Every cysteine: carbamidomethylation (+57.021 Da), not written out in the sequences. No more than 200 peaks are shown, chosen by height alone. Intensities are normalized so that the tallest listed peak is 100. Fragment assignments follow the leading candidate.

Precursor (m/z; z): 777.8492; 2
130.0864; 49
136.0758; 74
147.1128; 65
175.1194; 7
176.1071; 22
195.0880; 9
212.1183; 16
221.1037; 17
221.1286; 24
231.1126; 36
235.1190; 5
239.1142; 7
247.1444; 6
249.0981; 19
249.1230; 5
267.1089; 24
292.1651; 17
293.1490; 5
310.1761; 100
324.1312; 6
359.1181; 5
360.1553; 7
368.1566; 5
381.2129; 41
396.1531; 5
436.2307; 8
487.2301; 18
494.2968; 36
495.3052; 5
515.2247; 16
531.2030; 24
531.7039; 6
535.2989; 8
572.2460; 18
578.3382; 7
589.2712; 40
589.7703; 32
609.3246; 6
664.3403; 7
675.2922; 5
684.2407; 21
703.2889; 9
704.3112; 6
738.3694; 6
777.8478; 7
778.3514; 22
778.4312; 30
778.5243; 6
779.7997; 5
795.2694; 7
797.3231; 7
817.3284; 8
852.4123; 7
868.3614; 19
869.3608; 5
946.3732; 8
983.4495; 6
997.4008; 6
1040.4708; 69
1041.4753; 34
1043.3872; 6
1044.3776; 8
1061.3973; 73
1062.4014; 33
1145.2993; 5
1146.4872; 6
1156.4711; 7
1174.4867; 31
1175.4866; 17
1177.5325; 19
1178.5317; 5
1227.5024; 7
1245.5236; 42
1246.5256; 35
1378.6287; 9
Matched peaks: y1 +K 147.1128, y2 +Y 310.1761, y3 +A 381.2129, y4 +L 494.2968, y5 +D 609.3246, y6 +E 738.3694, y7 +N 852.4123, y8 +M 983.4495, y9 +G 1040.4708, y10 +H 1177.5325, y10^2 589.2712, y12^2 +TE 704.3112, b2 +FT 249.1230, b4 +EH 515.2247, b5 +G 572.2460, b6 +M 703.2889, b7 +N 817.3284, b8 +E 946.3732, b9 +D 1061.3973, b9^2 531.2030, b10 +L 1174.4867, b11 +A 1245.5236, y1-NH3 130.0864, y2-H2O 292.1651, y2-NH3 293.1490, b2-H2O 231.1126, b3-H2O 360.1553, b9-H2O 1043.3872, b9-NH3 1044.3776, b10-H2O 1156.4711, b11-H2O 1227.5024, a2 221.1286, a4 487.2301, a6 675.2922, a10 1146.4872, precursor^2 777.8478, internal HG 195.0880, internal EH-CO 239.1142, internal EH-H2O 249.0981, internal EH 267.1089, internal EHG 324.1312, internal NED 359.1181, internal TEH 368.1566, Y immonium 136.0758, b9^2 13C 531.7039, y10^2 13C 589.7703, y9 13C 1041.4753, b9 13C 1062.4014, b10 13C 1175.4866, y10 13C 1178.5317, b11 13C 1246.5256
Ranking:
* FTEHGMNEDLAYK	99%
Mods: none
Formula: C68H99N17O23S
Calculated monoisotopic mass: 1553.6820 Da
Error: +1.2 ppm
Matched intensity: 82%
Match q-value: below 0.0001
Source protein: Ketol-acid reductoisomerase (KK1_024673, A0A151SEY7)
Measured neutral mass: 1553.684 Da
Stretches of unproven order: none

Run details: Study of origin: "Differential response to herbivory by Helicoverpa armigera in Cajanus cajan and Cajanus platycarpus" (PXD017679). Sample origin: Cajanus cajan. The sample: material: leaf. The protease here was trypsin. MS instrument: Q Exactive HF.